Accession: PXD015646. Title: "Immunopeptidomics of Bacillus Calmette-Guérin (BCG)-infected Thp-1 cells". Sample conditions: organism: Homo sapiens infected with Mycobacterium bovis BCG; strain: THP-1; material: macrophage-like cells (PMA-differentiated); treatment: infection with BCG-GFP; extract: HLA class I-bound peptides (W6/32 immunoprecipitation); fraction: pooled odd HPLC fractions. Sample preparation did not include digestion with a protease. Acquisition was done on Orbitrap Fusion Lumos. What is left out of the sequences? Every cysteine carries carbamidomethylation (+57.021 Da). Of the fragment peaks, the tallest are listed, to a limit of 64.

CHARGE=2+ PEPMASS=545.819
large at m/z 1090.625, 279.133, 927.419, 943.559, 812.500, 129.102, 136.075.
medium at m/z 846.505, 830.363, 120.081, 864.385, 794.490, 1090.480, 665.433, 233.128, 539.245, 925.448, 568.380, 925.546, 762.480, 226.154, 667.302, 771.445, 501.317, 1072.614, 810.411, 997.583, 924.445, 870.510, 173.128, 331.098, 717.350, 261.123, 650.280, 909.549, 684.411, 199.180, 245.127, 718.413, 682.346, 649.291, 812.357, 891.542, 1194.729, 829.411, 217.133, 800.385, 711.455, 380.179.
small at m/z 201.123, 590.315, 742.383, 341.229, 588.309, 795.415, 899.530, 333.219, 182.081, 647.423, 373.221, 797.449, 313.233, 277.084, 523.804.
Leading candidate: FPKKPLTPY
Confidence in the match: firm, 99%
Share of listed intensity explained: 55%
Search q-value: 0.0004
Precursor neutral mass: 1089.623 Da
Fragment ions: {"1090.625": "precursor", "279.133": "y2", "943.559": "y8", "812.500": "b7", "136.075": "immonium Y", "846.505": "y7", "120.081": "immonium F", "794.490": "b7-H2O", "665.433": "internal-PKKPLT", "925.546": "y8-H2O", "226.154": "internal-PK", "501.317": "b4", "261.123": "y2-H2O", "909.549": "b8", "245.127": "b2", "718.413": "y6", "891.542": "b8-H2O", "217.133": "a2", "711.455": "b6", "380.179": "y3", "590.315": "y5", "182.081": "y1", "373.221": "b3"}